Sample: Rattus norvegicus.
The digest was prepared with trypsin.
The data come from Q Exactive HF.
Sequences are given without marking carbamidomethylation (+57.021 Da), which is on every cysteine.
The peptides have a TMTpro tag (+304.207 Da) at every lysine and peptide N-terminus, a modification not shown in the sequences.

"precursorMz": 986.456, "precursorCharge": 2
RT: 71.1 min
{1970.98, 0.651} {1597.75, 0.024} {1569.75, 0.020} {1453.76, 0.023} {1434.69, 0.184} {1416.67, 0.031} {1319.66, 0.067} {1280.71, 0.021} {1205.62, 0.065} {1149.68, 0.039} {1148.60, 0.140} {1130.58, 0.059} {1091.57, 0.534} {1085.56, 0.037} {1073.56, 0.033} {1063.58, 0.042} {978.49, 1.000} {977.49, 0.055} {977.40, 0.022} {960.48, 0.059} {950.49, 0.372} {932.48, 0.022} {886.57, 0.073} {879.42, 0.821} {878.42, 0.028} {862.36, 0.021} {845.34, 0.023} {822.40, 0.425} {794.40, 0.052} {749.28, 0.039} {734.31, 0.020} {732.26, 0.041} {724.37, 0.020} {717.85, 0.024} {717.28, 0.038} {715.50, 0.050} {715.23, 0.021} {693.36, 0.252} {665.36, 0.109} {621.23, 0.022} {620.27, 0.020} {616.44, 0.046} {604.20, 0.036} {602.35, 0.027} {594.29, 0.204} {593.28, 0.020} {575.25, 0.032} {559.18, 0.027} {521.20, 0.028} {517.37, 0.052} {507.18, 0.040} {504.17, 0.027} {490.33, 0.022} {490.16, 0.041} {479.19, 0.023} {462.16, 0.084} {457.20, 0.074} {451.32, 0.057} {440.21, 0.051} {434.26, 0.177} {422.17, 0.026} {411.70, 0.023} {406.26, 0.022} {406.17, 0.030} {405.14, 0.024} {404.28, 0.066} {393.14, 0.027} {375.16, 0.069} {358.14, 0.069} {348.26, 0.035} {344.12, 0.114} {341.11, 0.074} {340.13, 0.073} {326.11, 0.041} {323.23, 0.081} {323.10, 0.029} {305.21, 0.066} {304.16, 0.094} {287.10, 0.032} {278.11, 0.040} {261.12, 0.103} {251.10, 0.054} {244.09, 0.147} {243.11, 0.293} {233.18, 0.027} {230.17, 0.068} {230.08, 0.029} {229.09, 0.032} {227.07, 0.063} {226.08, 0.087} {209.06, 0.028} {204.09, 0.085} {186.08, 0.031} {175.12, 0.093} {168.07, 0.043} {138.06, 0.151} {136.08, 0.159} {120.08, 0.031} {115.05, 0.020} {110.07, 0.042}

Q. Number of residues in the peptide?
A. Residue count: 15.

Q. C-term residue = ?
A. That is asparagine (N).

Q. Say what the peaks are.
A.
- 261.12: y(2) +QN
- 375.16: y(3) +N
- 434.26: b(1) +E
- 594.29: b(2) +C
- 693.36: b(3) +V
- 822.40: b(4) +E
- 879.42: b(5) +G
- 978.49: b(6) +V
- 1091.57: b(7) +L
- 1148.60: b(8) +G
- 1205.62: b(9) +G
- 1319.66: b(10) +N
- 1434.69: b(11) +D
- 1597.75: b(12) +Y
- 115.05: y(1)-H2O
- 243.11: y(2)-H2O
- 244.09: y(2)-NH3
- 358.14: y(3)-NH3
- 521.20: y(4)-NH3
- 749.28: y(6)-H2O
- 977.40: y(9)-NH3
- 960.48: b(6)-H2O
- 1073.56: b(7)-H2O
- 1130.58: b(8)-H2O
- 1416.67: b(11)-H2O
- 406.26: a(1)
- 665.36: a(3)
- 794.40: a(4)
- 950.49: a(6)
- 1063.58: a(7)
- 1569.75: a(12)
- 229.09: internal GGN
- 230.08: internal ND
- 278.11: internal YN
- 287.10: internal GND
- 344.12: internal GGND
- 393.14: internal NDY
- 406.17: internal YNQ
- 507.18: internal NDYN
- 136.08: imm. Y
- 305.21: cleaved tag

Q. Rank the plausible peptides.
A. ECVEGVLGGNDYNQN - 99%

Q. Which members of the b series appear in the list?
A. b1, b2, b3, b4, b5, b6, b7, b8, b9, b10, b11 and b12.